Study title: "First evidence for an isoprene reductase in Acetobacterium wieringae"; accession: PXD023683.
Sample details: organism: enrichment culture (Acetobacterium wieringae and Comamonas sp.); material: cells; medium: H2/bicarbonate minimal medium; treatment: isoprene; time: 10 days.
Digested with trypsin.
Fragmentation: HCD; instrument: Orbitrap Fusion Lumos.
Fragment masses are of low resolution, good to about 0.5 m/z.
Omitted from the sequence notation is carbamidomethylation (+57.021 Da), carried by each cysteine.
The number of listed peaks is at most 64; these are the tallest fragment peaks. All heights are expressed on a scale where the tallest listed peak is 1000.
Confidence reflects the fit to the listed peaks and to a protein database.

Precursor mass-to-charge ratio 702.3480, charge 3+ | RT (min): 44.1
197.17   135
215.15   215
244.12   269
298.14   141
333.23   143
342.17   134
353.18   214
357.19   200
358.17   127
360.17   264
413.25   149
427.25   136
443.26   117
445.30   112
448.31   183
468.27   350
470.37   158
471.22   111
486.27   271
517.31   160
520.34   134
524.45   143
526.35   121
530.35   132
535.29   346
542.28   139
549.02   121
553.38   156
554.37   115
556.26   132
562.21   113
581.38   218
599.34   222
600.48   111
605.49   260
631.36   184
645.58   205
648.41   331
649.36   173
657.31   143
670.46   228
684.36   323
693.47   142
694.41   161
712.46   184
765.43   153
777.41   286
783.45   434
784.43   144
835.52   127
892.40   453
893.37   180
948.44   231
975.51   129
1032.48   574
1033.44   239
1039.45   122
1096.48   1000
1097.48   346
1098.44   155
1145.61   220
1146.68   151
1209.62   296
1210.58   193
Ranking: {"ELQDIIAILGM(+15.99)DELSDADK": "99%"}
Elemental formula: C89H149N21O35S
Calculated mass: 2104.0246 Da
Intensity explained: 58%
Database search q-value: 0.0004
Measured neutral mass: 2104.022 Da
Ions assigned: {"215.15": "a2", "244.12": "y2-H2O", "333.23": "y3", "353.18": "b3-H2O", "448.31": "y4", "468.27": "b4-H2O", "486.27": "b4", "517.31": "y5-H2O", "520.34": "y9++", "535.29": "y5", "549.02": "y10++", "581.38": "b5-H2O", "599.34": "b5", "600.48": "b5 isotope", "605.49": "y11++", "631.36": "y6-NH3", "648.41": "y6", "649.36": "y6 isotope", "694.41": "b6-H2O", "712.46": "b6", "765.43": "b7-H2O", "777.41": "y7", "783.45": "b7", "784.43": "b7 isotope", "892.40": "y8", "893.37": "y8 isotope", "1039.45": "y9", "1096.48": "y10", "1097.48": "y10 isotope", "1209.62": "y11", "1210.58": "y11 isotope"}